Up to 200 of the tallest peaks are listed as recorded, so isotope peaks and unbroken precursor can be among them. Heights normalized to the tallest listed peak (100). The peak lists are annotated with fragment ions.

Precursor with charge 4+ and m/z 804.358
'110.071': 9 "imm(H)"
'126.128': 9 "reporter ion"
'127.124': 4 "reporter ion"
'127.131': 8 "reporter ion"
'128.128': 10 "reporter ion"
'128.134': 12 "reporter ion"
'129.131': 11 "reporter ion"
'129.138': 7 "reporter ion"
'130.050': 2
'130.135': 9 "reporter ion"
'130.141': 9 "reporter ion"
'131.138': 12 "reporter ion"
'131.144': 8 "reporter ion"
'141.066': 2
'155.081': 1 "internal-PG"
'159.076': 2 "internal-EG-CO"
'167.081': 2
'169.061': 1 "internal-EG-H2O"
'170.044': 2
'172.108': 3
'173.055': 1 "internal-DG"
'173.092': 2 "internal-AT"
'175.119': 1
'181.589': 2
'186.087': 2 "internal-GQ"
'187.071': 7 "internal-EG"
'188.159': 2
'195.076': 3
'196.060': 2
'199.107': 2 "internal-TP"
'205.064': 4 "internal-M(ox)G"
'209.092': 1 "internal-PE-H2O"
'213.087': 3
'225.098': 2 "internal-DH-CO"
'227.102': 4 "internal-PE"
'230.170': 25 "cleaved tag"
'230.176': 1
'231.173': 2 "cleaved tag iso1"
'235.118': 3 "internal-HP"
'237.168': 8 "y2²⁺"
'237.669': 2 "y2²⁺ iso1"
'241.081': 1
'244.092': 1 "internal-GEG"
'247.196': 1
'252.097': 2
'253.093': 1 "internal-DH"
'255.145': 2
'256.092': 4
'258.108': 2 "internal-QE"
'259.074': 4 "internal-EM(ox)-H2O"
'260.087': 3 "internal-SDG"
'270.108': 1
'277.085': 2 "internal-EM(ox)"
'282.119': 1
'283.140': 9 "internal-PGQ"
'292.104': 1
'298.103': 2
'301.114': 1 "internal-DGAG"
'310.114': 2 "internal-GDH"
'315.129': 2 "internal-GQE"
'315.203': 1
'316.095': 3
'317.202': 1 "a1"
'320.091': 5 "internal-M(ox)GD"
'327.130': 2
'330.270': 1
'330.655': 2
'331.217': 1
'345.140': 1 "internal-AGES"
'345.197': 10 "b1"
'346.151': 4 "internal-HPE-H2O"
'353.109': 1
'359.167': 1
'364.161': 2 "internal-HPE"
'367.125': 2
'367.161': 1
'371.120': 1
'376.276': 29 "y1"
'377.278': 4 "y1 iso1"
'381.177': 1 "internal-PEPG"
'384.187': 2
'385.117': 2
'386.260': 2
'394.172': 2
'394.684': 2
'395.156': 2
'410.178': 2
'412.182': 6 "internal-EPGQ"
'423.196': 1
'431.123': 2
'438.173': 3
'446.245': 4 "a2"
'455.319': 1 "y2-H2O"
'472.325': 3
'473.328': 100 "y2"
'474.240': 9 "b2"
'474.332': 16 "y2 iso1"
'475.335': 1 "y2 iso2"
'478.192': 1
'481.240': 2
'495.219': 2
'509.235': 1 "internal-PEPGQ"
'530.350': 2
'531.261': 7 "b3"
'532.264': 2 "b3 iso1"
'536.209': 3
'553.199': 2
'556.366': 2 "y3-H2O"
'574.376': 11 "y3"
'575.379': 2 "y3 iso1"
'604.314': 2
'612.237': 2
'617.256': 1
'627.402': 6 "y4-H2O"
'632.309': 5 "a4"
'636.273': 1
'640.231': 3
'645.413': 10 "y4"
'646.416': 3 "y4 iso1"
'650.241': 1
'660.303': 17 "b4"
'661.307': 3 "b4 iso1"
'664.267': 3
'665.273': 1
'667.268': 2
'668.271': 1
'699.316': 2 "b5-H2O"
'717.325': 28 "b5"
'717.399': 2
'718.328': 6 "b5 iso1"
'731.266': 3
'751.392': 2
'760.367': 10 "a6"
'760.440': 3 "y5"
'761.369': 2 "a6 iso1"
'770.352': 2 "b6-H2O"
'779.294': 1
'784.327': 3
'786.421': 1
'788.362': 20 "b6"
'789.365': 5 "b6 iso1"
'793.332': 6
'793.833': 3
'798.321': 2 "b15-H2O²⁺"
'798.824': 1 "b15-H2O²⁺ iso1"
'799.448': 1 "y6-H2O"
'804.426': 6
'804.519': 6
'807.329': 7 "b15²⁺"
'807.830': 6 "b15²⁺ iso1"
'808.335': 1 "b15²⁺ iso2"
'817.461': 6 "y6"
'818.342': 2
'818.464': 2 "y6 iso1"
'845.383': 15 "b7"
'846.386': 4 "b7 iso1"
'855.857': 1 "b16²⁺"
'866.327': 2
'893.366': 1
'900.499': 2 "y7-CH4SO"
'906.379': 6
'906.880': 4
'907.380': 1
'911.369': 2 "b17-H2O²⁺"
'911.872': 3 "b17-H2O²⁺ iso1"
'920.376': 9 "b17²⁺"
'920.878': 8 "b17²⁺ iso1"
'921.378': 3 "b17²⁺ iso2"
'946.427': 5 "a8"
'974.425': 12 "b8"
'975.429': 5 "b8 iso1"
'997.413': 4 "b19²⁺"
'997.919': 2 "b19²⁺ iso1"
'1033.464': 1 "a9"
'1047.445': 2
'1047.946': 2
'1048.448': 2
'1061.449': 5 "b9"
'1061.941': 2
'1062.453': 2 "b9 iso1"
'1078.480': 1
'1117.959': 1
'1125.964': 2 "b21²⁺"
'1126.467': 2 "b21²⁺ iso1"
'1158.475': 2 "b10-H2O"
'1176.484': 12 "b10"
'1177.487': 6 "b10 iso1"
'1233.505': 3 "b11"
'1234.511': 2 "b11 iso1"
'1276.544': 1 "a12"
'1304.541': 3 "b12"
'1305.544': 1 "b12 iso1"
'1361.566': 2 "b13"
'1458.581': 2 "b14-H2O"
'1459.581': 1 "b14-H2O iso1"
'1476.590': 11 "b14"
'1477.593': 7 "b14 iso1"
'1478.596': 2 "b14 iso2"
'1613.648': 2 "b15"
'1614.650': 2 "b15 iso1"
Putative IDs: {"(tmt)-DEGEGAGESDGAGDHPEPGQEM(ox)GDATPK(tmt)": "very strong"}
Chemical formula: C124[13C]8H202N34[15N]2O55S | Monoisotopic mass: 3213.4046 Da | Matched intensity: 81%

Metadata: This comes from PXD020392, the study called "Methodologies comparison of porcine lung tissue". The material is from Sus scrofa domesticus. The study compares lung proteomes of control pigs and pigs that breathed hydrogen sulfide, using this as a test case for MS2, SPS-MS3 and real-time-search MS3 acquisition of TMT-labelled peptides. All conditions are pooled in one TMT 11-plex, so each run holds a mix of control and H2S samples and differs only in acquisition method. Sample details: material: lung tissue; tmt mix: control and hydrogen sulfide inhalation lung samples; fraction: fraction 4. The peptides result from digestion with trypsin. Instrument: Orbitrap Fusion Lumos (fragmentation by HCD).